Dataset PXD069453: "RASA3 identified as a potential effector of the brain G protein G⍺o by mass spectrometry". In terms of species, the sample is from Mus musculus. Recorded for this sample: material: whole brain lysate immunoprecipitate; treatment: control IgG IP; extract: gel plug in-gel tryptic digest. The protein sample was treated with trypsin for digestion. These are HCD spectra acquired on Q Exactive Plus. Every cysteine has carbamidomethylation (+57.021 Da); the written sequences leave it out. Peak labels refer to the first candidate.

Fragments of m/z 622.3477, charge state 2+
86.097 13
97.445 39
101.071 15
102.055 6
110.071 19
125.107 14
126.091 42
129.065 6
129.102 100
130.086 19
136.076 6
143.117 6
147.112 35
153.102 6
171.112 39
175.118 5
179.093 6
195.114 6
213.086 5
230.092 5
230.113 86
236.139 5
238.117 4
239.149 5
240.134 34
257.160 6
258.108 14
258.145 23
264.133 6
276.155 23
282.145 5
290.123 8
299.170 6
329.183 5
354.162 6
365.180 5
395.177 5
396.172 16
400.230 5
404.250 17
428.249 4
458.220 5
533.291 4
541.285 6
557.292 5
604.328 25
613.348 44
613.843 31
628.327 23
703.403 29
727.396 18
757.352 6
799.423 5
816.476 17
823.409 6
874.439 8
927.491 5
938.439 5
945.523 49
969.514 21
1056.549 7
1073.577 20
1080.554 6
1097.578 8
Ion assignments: 147.112 [y1] | 276.155 [y2] | 404.250 [y3] | 533.291 [y4] | 604.328 [y5] | 703.403 [y6] | 816.476 [y7] | 945.523 [y8] | 1073.577 [y9] | 171.112 [b1] | 299.170 [b2] | 1097.578 [b9] | 129.102 [y1-H2O] | 130.086 [y1-NH3] | 258.145 [y2-H2O] | 400.230 [y7-NH3^2] | 1056.549 [y9-NH3] | 282.145 [b2-NH3] | 823.409 [b7-NH3] | 1080.554 [b9-NH3] | 143.117 [a1] | 230.113 [int(QE-CO)] | 258.108 [int(QE)] | 329.183 [int(AEK)] | 428.249 [int(VAEK)] | 458.220 [int(AEKE)] | 86.097 [immonium L/I] | 101.071 [immonium Q] | 102.055 [immonium E]
Possible identities:
* [+42.0106]-KQEIVAEKEK (confidence 90%)
PTMs: acetylation on the N-terminus | Elemental formula: C54H94N14O19 | Precursor error: -0.9 ppm | Matched intensity: 58% | Bond coverage: 9 of 9 | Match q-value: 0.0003 | Order not fixed by the main ion series: none